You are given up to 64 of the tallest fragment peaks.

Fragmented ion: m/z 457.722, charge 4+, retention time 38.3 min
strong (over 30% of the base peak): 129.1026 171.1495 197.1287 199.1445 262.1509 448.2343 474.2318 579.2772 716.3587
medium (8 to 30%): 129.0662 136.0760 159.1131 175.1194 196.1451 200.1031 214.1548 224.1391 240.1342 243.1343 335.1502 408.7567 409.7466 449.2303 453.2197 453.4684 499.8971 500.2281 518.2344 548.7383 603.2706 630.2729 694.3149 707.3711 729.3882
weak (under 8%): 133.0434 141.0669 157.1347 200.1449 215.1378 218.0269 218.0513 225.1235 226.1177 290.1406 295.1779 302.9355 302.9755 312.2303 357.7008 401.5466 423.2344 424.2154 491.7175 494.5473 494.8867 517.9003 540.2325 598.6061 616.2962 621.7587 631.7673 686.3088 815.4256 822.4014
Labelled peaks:
- 175.1194: y1+
- 335.1502: y2+
- 448.2343: y3+
- 579.2772: y4+
- 290.1406: y4++
- 707.3711: y5+
- 822.4014: y6+
- 491.7175: y7++
- 548.7383: y8++
- 630.2729: y9++
- 694.3149: y10++
- 540.2325: y8-NH3++
- 621.7587: y9-NH3++
- 224.1391: b2-H2O+
- 225.1235: b2-NH3+
- 295.1779: b3-H2O+
- 423.2344: b4-H2O+
- 424.2154: b4-NH3+
- 357.7008: b6-H2O++
- 616.2962: b10-H2O++
- 214.1548: a2+
- 453.2197: precursor-H2O++++
- 453.4684: precursor-NH3++++
- 133.0434: imm(C(cam))
- 136.0760: imm(Y)
Likeliest peptide: QLAQKYNC(+57.02)DKMIC(+57.02)R
Certainty: 99%
Matched intensity: 32% | Bonds covered: 10 of 13 | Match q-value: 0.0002 | Protein's organism: Homo sapiens | Neutral mass: 1826.859 Da | Residues the ladder does not order: Q1-Q4

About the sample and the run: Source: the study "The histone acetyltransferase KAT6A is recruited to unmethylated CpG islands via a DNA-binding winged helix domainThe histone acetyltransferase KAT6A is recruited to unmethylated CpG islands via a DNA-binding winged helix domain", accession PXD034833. Sample: Homo sapiens. Experimental condition: strain: HEK293; material: cells; extract: FLAG immunoprecipitation. Peptides were generated by digestion with trypsin. MS instrument: Q Exactive HF | fragmentation: HCD.